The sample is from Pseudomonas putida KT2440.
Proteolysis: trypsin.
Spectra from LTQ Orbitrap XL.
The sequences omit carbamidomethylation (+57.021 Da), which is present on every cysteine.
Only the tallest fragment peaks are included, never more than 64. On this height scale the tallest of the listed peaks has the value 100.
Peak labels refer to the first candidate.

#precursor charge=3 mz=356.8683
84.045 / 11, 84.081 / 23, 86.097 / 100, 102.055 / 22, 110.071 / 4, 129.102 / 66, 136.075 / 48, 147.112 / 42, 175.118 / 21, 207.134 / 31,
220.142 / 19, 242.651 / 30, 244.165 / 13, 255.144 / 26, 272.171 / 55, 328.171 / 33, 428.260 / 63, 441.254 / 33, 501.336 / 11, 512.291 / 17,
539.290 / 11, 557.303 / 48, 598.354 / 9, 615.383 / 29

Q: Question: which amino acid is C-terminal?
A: The residue is arginine (R).

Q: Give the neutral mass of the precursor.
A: 1067.583 Da, from (m/z − 1.00728) × 3.

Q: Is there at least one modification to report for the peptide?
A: Nope.

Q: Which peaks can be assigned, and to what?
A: y1 = 175.12; y2 = 272.17; y4 = 428.26; y5 = 557.30; b3 = 328.17; b4 = 441.25; b5 = 512.29; y2-NH3 = 255.14; y5-H2O = 539.29; imm(E-H2O) = 84.05; imm(L/I) = 86.10; imm(E) = 102.06

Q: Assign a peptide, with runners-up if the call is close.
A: GRNLAEGVPR
P(correct): 0.99

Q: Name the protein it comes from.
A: Cell shape-determining protein MreB (mreB, Q88PB7), residues 263 to 272.

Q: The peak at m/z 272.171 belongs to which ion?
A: m/z 272.171 is identified as y2, representing the last 2 residues (PR), charge 1+.